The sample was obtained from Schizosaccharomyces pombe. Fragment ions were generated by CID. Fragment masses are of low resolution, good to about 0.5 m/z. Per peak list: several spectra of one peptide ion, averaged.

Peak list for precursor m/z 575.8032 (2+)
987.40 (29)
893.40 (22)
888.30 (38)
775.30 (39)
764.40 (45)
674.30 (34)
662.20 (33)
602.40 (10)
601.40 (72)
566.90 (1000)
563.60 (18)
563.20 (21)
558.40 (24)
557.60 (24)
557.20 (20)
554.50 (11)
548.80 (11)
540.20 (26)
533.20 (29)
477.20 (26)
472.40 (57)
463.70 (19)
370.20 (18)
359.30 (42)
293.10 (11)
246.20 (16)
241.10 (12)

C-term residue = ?
The residue is lysine (K).

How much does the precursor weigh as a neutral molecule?
Neutral mass: 1149.592 Da; formula: (m/z − 1.00728) × 2.

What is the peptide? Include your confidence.
1) QEEYEIIVK (99%)

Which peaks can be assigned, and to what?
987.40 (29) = b8-NH3
893.40 (22) = y7
888.30 (38) = b7-NH3
775.30 (39) = b6-NH3
764.40 (45) = ?
674.30 (34) = ?
662.20 (33) = b5-NH3
602.40 (10) = y5+i
601.40 (72) = y5
566.90 (1000) = p-H2O(2+)
563.60 (18) = ?
563.20 (21) = ?
558.40 (24) = ?
557.60 (24) = ?
557.20 (20) = ?
554.50 (11) = ?
548.80 (11) = ?
540.20 (26) = ?
533.20 (29) = b4-NH3
477.20 (26) = ?
472.40 (57) = y4
463.70 (19) = ?
370.20 (18) = b3-NH3
359.30 (42) = y3
293.10 (11) = ?
246.20 (16) = y2
241.10 (12) = b2-NH3